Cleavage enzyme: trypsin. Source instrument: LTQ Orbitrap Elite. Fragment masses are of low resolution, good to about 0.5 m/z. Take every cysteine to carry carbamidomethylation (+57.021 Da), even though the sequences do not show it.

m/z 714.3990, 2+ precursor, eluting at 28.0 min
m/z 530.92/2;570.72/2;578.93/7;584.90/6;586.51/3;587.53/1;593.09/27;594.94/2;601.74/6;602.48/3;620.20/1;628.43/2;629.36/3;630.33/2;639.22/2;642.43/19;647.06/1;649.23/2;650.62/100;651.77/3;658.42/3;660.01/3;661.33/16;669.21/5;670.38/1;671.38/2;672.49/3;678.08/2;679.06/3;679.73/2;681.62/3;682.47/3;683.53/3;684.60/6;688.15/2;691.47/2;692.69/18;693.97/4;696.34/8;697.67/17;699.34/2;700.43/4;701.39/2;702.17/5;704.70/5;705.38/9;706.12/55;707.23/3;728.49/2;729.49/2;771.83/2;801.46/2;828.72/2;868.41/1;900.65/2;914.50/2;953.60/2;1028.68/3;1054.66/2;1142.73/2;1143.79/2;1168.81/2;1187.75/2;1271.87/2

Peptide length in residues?
Length: 13 residues.

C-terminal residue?
Lysine, symbol K.

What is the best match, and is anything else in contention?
{"RGCGGVITLNRPK": 0.99}

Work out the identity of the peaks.
mz,ion
593.09,b11(2+)
682.47,b7-H2O
700.43,b7
701.39,b7 13C
705.38,precursor-H2O(2+)
1028.68,b10

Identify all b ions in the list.
b7, b10 and b11.

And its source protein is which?
3-hydroxyisobutyryl-CoA hydrolase, mitochondrial (Hibch, Q8QZS1), residues 42 to 54.

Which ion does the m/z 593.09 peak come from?
That's b11(2+) at m/z 593.09, in other words the first 11 residues (RGCGGVITLNR), charge 2+.